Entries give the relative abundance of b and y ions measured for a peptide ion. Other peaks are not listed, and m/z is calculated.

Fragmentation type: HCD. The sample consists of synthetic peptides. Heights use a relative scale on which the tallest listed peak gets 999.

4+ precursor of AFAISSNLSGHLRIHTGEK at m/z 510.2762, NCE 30
[147.113, 40] = y1
[219.113, 330] = b2
[290.150, 130] = b3
[333.177, 30] = y3
[434.225, 60] = y4
[487.936, 20] = y13³⁺
[516.946, 30] = y14³⁺
[545.957, 100] = y15³⁺
[571.283, 30] = y5
[574.320, 80] = y10²⁺
[577.298, 30] = b6
[583.652, 50] = y16³⁺
[607.331, 20] = y17³⁺
[617.836, 310] = y11²⁺
[674.378, 140] = y12²⁺
[731.400, 180] = y13²⁺
[774.916, 260] = y14²⁺
[818.432, 999] = y15²⁺
[874.974, 40] = y16²⁺
[1234.665, 10] = y11

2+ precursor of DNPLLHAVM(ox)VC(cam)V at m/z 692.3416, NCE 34
[118.086, 50] = y1
[230.077, 290] = b2
[278.117, 999] = y2
[327.130, 70] = b3
[377.185, 90] = y3
[381.201, 20] = b7²⁺
[430.735, 50] = b8²⁺
[440.214, 120] = b4
[504.253, 430] = b9²⁺
[524.221, 40] = y4
[553.298, 70] = b5
[553.787, 40] = b10²⁺
[577.807, 20] = y10²⁺
[623.289, 10] = y5
[690.357, 130] = b6
[761.394, 190] = b7
[831.385, 30] = y7
[860.462, 250] = b8
[1007.498, 360] = b9
[1106.566, 200] = b10
[1154.606, 40] = y10
[1266.597, 10] = b11

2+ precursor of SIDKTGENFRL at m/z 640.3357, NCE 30
[132.102, 70] = y1
[201.123, 260] = b2
[316.150, 110] = b3
[435.271, 50] = y3
[444.245, 460] = b4
[482.764, 380] = y8²⁺
[540.278, 519] = y9²⁺
[545.293, 160] = b5
[549.314, 130] = y4
[574.788, 490] = b10²⁺
[596.820, 90] = y10²⁺
[678.357, 80] = y5
[735.378, 539] = y6
[836.426, 999] = y7
[964.521, 110] = y8
[1079.548, 619] = y9

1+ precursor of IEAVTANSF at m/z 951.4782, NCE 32
[243.134, 599] = b2
[253.118, 100] = y2
[314.171, 999] = b3
[367.161, 100] = y3
[413.239, 120] = b4
[514.287, 80] = b5
[539.246, 60] = y5
[585.324, 100] = b6
[786.399, 50] = b8

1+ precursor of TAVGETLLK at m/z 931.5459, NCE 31
[147.113, 233] = y1
[173.092, 211] = b2
[260.197, 466] = y2
[272.160, 389] = b3
[329.182, 211] = b4
[373.281, 555] = y3
[458.225, 411] = b5
[474.329, 999] = y4
[559.272, 621] = b6
[603.371, 166] = y5
[660.393, 977] = y6
[672.356, 666] = b7
[759.461, 511] = y7
[785.440, 178] = b8

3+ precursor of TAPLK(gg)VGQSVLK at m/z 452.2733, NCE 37
[147.113, 769] = y1
[173.092, 869] = b2
[260.197, 879] = y2
[270.145, 70] = b3
[313.187, 20] = b5²⁺
[359.265, 180] = y3
[383.229, 20] = b4
[446.297, 549] = y4
[486.795, 70] = y8²⁺
[543.338, 50] = y9²⁺
[574.356, 120] = y5
[591.864, 130] = y10²⁺
[625.367, 30] = b5
[631.377, 999] = y6
[730.446, 689] = y7
[781.457, 10] = b7
[972.584, 230] = y8
[1085.668, 90] = y9

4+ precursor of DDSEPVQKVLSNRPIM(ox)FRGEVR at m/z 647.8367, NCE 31
[175.119, 50] = y1
[231.061, 230] = b2
[274.187, 160] = y2
[318.093, 150] = b3
[447.136, 30] = b4
[530.956, 20] = y13³⁺
[544.189, 10] = b5
[560.800, 20] = y9²⁺
[563.979, 40] = y14³⁺
[606.677, 90] = y15³⁺
[649.363, 230] = y16³⁺
[682.386, 100] = y17³⁺
[714.737, 999] = y18³⁺
[757.751, 80] = y19³⁺
[772.386, 20] = b20³⁺
[786.762, 130] = y20³⁺
[795.930, 10] = y13²⁺
[845.464, 20] = y14²⁺

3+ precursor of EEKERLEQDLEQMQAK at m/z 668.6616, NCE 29
[147.113, 230] = y1
[218.150, 340] = y2
[259.092, 40] = b2
[346.208, 120] = y3
[457.733, 40] = b7²⁺
[477.249, 260] = y4
[579.275, 240] = b9²⁺
[605.308, 450] = y5
[635.817, 130] = b10²⁺
[700.339, 170] = b11²⁺
[734.350, 989] = y6
[744.877, 280] = y12²⁺
[764.368, 230] = b12²⁺
[809.399, 769] = y13²⁺
[829.888, 200] = b13²⁺
[847.434, 460] = y7
[873.446, 999] = y14²⁺
[893.917, 50] = b14²⁺
[914.458, 60] = b7
[929.436, 140] = b15²⁺
[937.967, 50] = y15²⁺
[962.461, 380] = y8
[1090.520, 150] = y9
[1157.543, 60] = b9

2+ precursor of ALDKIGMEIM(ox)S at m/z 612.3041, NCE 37
[106.050, 60] = y1
[185.128, 340] = b2
[253.085, 999] = y2
[300.155, 160] = b3
[366.169, 140] = y3
[428.250, 190] = b4
[429.723, 30] = b8²⁺
[486.265, 20] = b9²⁺
[541.334, 470] = b5
[598.356, 200] = b6
[683.274, 20] = y6
[729.396, 230] = b7
[858.439, 869] = b8
[924.453, 30] = y8
[971.523, 200] = b9
[1039.480, 80] = y9